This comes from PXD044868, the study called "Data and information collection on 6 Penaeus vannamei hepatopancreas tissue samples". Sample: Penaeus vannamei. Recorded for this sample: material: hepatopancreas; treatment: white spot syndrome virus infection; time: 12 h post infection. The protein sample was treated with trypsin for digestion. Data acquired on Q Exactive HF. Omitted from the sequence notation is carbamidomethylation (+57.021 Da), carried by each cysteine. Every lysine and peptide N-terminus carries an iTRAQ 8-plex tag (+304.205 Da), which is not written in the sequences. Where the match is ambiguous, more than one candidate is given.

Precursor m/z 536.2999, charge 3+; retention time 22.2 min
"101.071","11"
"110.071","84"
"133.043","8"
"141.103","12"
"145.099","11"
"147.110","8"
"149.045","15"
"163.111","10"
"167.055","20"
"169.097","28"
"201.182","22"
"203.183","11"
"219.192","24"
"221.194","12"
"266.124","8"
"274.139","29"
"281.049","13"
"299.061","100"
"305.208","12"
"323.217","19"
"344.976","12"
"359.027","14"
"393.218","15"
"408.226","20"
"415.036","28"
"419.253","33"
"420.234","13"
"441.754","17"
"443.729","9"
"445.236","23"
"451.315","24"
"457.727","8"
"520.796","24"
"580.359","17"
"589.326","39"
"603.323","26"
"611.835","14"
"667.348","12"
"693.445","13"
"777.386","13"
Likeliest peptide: NPTCHLEK (prob. 0.99)
Calculated monoisotopic mass: 1605.8758 Da
Matched intensity: 24%
Backbone bonds with an ion: 5 of 7
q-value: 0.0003
Neutral mass: 1605.878 Da
Order not fixed by the main ion series: P2-C4
Fragment ions:
imm. H 110.071
imm. C(cam) 133.043
b(1)+ 419.253
y(1)+ 451.315
b(5)++ 457.727
y(2)+ 580.359
y(3)+ 693.445
b(4)+ 777.386